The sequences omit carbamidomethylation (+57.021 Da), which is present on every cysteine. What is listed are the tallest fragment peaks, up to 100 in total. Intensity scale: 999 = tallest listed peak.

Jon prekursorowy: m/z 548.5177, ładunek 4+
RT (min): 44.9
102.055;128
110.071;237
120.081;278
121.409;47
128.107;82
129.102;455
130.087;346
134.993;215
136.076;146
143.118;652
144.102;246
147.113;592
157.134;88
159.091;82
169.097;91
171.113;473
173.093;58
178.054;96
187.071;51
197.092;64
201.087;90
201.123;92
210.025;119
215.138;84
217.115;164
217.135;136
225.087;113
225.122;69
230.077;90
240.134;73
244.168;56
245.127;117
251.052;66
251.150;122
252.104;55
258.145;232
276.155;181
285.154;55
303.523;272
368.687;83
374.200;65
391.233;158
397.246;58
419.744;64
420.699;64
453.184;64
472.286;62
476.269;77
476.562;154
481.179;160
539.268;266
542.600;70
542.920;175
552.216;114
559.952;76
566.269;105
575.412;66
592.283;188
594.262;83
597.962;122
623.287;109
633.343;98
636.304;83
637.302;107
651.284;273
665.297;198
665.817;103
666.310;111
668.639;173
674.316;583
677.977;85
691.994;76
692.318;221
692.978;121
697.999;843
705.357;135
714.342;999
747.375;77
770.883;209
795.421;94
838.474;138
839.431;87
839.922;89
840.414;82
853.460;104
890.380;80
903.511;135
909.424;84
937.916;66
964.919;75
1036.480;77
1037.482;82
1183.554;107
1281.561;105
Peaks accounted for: 147.113: y1 | 276.155: y2 | 476.269: y4 | 374.200: y6^2 | 1036.480: y9 | 1183.554: y10 | 592.283: y10^2 | 665.817: y11^2 | 714.342: y12^2 | 476.562: y12^3 | 770.883: y13^2 | 839.431: y14^2 | 559.952: y14^3 | 597.962: y15^3 | 636.304: y16^3 | 674.316: y17^3 | 697.999: y18^3 | 171.113: b2 | 285.154: b3 | 651.284: b6 | 129.102: y1-18 | 130.087: y1-17 | 258.145: y2-18 | 1037.482: y18-18^2 | 143.118: a2 | 623.287: a6 | 201.123: int TV | 217.135: int PF-28 | 230.077: int ND | 245.127: int PF | 251.150: int HL | 481.179: int NDNH | 102.055: imm(E) | 110.071: imm(H) | 120.081: imm(F)
Proposed peptide: VANDNHLPFFSSDRDTVEK (0.99)
Modified residues: none
Formula: C95H143N27O33
Monoisotopic mass: 2190.0342 Da
Precursor mass error: +3.4 ppm
Intensity explained: 58%
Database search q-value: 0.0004

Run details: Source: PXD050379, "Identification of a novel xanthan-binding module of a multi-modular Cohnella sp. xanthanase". The sample under study is from Cohnella sp. Experimental condition: strain: 56 VKM B-36720; genome: JAZDQE000000000; material: culture supernatant (secretome); extract: in-gel tryptic digest. Proteins were digested with trypsin. The peptide ions were fragmented by HCD; the mass spectrometer was Q Exactive HF.